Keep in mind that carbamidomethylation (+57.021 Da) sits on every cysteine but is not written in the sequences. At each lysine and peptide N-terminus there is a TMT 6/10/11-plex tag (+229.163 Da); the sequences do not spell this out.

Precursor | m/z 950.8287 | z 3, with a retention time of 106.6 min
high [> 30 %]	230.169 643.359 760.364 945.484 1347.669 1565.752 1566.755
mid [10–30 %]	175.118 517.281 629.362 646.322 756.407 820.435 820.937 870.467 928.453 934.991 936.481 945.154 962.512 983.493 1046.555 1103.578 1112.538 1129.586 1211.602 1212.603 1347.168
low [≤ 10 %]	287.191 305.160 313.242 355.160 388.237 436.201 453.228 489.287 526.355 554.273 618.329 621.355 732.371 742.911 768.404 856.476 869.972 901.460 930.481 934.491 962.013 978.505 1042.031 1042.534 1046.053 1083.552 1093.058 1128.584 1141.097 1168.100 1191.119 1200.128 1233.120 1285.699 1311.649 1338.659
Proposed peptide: GTEENPAKPEQVESQTLTMFR
How sure: 0.99
Modifications: only the fixed ones; Calculated monoisotopic mass: 2849.4635 Da; Share of listed intensity explained: 73%; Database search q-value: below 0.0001; Species: Felis catus; Measured neutral mass: 2849.464 Da; Order taken from the database: P6-A7, P9-E10, S14-Q15, T16-L17, M19-F20
Fragment ions: 175.118 is y(1), 453.228 is y(3), 554.273 is y(4), 768.404 is y(6), 983.493 is y(8), 1112.538 is y(9), 1211.602 is y(10), 1565.752 is y(13), 962.013 is y(14)^2, 1046.053 is y(16)^2, 287.191 is b(1), 388.237 is b(2), 517.281 is b(3), 646.322 is b(4), 760.364 is b(5), 928.453 is b(7), 1285.699 is b(8), 643.359 is b(8)^2, 756.407 is b(10)^2, 820.435 is b(11)^2, 869.972 is b(12)^2, 934.491 is b(13)^2, 1042.031 is b(15)^2, 305.160 is y(2)-NH3, 436.201 is y(3)-NH3, 1083.552 is b(16)-H2O^2, 1191.119 is b(18)-NH3^2, 489.287 is a(3), 618.329 is a(4), 732.371 is a(5), 945.154 is parent-NH3^3, 355.160 is internal PEQ, 526.355 is internal PAK, 230.169 is cleaved tag, 820.937 is b(11)^2 13C, 934.991 is b(13)^2 13C, 945.484 is parent-NH3^3 13C, 1042.534 is b(15)^2 13C, 1212.603 is y(10) 13C, 1566.755 is y(13) 13C

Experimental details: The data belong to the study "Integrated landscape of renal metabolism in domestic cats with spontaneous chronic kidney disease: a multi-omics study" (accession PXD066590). Species of origin: Felis catus. Experimental condition: material: kidney cortex. The digestion used trypsin. The spectra were recorded on Orbitrap Fusion Lumos.